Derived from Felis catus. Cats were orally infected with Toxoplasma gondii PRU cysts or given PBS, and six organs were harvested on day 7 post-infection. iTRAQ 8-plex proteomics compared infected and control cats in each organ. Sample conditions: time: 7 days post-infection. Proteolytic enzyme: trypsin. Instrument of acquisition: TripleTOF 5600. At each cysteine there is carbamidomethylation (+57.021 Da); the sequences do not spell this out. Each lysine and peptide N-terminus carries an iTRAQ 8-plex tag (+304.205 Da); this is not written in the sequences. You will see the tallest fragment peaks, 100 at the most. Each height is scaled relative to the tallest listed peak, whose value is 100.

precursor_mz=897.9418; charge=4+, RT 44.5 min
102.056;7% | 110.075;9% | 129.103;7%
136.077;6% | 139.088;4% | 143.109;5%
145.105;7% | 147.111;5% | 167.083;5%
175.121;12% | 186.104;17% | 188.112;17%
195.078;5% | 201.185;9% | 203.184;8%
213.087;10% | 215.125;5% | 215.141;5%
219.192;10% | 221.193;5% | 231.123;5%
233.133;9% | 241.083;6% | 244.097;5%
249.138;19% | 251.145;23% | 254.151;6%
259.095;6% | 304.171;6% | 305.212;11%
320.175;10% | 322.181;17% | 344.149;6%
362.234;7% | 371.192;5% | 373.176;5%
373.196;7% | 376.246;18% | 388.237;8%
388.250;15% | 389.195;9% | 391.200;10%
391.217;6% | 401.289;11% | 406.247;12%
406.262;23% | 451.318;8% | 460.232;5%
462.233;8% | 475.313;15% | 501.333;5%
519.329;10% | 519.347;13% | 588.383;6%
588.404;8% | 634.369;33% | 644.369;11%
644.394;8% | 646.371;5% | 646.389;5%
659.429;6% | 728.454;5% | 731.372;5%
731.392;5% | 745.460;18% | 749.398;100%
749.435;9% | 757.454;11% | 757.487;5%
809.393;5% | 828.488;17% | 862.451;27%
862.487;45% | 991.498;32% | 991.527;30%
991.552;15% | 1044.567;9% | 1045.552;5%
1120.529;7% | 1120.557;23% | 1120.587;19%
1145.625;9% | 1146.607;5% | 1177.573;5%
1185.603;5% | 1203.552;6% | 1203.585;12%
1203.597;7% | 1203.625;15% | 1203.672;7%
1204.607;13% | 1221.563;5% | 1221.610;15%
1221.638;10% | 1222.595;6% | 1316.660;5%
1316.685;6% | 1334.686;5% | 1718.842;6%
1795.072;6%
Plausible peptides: {"AVLASMDNENMHTPDIGGQGTTSEAIQDIIR": "near certain, 99%"}
Chemical formula: C142[13C]7H246N43[15N]O54S2
Share of listed intensity explained: 17%
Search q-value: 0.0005
Protein's organism: Felis catus
Order taken from the database: S5-E9, M11-H12, P14-T21, S23-E24, Q27-D28
Fragment matches: 102.06 -> Imm-E, 175.12 -> y(1), 305.21 -> tag ion, 376.25 -> b(1), 401.29 -> y(3), 475.31 -> b(2), 588.40 -> b(3), 644.37 -> y(5), 659.43 -> b(4), 728.45 -> b(5)-H2O, 757.45 -> y(6), 809.39 -> b(12)++, 828.49 -> y(7), 1044.57 -> y(9), 1120.56 -> y(21)++, 1145.63 -> y(10), 1177.57 -> y(22)++, 1222.60 -> b(21)++, 1718.84 -> b(13)